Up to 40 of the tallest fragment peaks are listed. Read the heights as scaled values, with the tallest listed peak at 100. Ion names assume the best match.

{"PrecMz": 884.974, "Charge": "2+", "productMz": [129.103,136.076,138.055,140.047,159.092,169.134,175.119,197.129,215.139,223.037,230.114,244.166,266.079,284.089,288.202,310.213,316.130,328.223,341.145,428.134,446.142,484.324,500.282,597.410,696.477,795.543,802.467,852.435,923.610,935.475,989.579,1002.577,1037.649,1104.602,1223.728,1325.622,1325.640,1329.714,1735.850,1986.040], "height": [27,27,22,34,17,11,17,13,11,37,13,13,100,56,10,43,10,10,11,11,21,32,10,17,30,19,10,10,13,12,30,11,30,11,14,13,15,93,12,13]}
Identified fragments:
175.119  y1 +R
288.202  y2 +I
484.324  y4 +PV
597.410  y5 +L
696.477  y6 +V
795.543  y7 +V
923.610  y8 +Q
1037.649  y9 +N
1223.728  y10 +W
316.130  b2 +WE
310.213  int. VLP
159.092  imm W
ID: WEETWNQVVLPVIR (99%)
Molecular formula: C83H125N21O22 | Monoisotopic mass: 1767.9308 Da | Share of listed intensity explained: 28% | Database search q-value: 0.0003 | Source protein: Uncharacterized protein (NEMVEDRAFT_v1g138857, A7SZ83) | Protein's organism: Nematostella vectensis | Observed mass: 1767.933 Da | Order not shown by the fragments: W1-E2, E3-T4, P11-V12

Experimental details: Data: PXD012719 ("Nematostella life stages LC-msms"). The material is from Nematostella vectensis. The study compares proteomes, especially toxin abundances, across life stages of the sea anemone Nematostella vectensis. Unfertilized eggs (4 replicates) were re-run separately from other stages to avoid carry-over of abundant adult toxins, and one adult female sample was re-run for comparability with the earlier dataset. The proteins had been digested by trypsin. For these measurements the instrument was Q Exactive. Fragment m/z values are singly charged equivalents where a charge could be assigned, and as recorded otherwise.